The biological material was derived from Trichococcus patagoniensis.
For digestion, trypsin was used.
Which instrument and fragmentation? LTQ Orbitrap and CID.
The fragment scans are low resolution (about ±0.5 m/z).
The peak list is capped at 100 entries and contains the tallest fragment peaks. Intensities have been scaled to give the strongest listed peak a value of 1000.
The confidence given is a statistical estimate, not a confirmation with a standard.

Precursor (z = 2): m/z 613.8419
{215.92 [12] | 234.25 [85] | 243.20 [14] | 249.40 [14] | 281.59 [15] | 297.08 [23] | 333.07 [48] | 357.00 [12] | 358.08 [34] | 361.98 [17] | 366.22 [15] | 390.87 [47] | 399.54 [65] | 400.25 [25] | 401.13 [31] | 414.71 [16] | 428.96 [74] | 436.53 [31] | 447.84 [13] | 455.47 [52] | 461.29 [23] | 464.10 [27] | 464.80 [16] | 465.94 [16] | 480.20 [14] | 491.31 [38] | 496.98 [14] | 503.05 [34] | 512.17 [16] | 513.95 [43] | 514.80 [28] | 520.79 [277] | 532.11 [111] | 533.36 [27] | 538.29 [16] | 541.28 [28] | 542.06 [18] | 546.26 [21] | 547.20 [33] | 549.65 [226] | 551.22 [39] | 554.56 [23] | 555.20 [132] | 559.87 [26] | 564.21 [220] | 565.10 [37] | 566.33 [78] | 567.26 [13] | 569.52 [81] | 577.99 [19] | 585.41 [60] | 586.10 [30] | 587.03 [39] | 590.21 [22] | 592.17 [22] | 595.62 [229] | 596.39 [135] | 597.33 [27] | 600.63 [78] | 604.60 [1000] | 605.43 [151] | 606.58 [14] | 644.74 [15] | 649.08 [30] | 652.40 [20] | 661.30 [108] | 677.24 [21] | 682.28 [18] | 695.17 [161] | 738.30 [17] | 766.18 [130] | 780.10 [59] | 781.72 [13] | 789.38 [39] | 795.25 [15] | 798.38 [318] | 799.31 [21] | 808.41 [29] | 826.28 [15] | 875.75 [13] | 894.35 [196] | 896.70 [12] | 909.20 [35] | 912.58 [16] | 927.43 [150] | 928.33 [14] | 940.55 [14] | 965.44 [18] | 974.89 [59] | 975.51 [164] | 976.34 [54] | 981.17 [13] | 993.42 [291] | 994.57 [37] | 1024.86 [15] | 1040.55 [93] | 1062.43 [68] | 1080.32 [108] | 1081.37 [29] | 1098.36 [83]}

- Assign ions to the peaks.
  234.25 -> y2 +SK | 333.07 -> y3 +V | 461.29 -> y4 +K | 532.11 -> y5 +A | 661.30 -> y6 +E | 798.38 -> y7 +H | 927.43 -> y8 +E | 1040.55 -> y9 +L | 520.79 -> y9++ | 564.21 -> y10++ +S | 566.33 -> b5 | 695.17 -> b6 +E | 766.18 -> b7 +A | 894.35 -> b8 +K | 993.42 -> b9 +V | 1080.32 -> b10 +S | 555.20 -> y10-H2O++ | 677.24 -> b6-H2O | 975.51 -> b9-H2O | 1062.43 -> b10-H2O | 401.13 -> a4 | 604.60 -> parent-H2O++ | 567.26 -> b5 iso1 | 799.31 -> y7 iso1 | 928.33 -> y8 iso1 | 994.57 -> b9 iso1 | 1081.37 -> b10 iso1

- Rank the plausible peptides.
  VSLEHEAKVSK (99%)

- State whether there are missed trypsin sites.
  It contains 1, located after K8.